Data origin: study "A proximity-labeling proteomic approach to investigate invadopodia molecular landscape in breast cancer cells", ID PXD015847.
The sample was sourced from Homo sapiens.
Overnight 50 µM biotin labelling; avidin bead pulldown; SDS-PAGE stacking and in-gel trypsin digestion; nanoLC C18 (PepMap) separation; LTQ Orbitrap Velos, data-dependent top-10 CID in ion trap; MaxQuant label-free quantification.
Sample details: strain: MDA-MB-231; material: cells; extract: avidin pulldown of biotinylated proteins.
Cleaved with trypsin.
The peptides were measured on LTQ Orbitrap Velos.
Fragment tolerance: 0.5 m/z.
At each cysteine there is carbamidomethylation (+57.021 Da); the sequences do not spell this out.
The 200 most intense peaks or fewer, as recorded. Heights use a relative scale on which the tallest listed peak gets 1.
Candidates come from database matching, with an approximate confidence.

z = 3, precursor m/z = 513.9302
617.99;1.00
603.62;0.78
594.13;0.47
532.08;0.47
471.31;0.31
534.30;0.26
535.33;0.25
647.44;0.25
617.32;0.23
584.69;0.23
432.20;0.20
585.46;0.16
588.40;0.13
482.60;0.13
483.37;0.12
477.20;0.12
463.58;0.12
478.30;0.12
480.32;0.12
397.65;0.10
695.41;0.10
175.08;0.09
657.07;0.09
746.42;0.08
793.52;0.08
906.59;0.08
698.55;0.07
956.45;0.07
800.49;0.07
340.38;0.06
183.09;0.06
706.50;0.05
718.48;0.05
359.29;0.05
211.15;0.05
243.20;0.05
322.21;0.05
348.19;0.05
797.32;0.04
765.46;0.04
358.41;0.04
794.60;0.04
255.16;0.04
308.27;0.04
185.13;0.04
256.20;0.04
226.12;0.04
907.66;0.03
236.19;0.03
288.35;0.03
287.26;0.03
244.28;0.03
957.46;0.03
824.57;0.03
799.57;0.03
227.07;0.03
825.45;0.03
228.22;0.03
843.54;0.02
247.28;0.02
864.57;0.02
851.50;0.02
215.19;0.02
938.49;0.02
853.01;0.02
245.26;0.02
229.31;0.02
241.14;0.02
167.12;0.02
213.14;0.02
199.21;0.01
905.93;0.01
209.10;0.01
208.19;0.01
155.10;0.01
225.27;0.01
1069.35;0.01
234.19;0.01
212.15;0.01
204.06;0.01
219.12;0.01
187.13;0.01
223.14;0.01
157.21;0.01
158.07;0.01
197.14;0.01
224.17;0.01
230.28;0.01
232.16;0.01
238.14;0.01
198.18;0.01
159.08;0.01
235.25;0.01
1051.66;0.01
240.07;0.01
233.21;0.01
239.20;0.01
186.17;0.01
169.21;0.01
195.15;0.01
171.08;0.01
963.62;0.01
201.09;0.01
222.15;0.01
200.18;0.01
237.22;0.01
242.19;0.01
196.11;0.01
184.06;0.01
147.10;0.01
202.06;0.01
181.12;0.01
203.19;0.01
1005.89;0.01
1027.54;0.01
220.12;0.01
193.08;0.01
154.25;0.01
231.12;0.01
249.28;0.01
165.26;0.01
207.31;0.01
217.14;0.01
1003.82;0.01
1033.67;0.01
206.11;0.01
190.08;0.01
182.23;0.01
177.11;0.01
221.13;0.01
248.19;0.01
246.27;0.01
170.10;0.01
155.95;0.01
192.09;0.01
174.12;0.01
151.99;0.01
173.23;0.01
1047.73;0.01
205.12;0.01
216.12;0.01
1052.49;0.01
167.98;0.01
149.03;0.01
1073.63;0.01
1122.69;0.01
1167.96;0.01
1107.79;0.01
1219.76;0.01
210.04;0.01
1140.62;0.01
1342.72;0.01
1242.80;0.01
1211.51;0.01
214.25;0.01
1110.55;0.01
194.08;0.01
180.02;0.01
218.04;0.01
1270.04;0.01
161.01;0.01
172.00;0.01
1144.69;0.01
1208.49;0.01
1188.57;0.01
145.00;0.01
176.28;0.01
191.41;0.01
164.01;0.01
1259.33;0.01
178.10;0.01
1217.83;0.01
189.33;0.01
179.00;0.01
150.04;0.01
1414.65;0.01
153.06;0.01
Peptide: no peptide assigned